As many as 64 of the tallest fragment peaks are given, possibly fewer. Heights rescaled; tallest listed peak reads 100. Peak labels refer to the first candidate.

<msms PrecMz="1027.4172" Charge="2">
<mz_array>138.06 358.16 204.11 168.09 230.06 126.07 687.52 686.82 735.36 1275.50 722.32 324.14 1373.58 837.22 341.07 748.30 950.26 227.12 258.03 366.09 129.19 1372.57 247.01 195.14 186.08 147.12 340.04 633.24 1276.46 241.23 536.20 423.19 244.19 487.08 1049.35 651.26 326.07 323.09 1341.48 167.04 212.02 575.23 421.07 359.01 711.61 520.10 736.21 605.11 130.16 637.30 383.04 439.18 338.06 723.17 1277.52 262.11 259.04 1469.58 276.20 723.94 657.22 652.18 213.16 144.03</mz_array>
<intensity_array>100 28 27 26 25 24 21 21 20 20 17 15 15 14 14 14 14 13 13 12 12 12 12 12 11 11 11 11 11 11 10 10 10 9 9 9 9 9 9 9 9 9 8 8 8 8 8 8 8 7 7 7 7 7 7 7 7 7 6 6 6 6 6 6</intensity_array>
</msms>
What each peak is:
147.12  y(1) +K
276.20  y(2) +E
1373.58  y(11)
687.52  y(11)++
230.06  b(2) +ND
358.16  b(3) +Q
487.08  b(4) +E
129.19  y(1)-H2O
575.23  y(5)-H3PO4
722.32  y(6)-H3PO4
837.22  y(7)-H3PO4
950.26  y(8)-H3PO4
1049.35  y(9)-H3PO4
1275.50  y(11)-H3PO4
1372.57  y(12)-H3PO4
1469.58  y(13)-H3PO4
735.36  y(13)-H3PO4++
212.02  b(2)-H2O
340.04  b(3)-H2O
341.07  b(3)-NH3
359.01  b(3) isotope
723.17  y(6)-H3PO4 isotope
Assignment: NDQEPPPEVLDFS(ph)DDEK
Assignment confidence: 99%
Modified residues: phosphorylation on S13
Calculated monoisotopic mass: 2052.8201 Da
Share of listed intensity explained: 36%
Organism: Mus musculus

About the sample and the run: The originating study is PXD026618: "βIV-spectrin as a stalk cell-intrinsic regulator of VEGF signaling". The sample analysed here came from Mus musculus. MS instrument: Orbitrap Fusion Lumos. Fragments were measured at unit resolution, so match them within 0.5 m/z.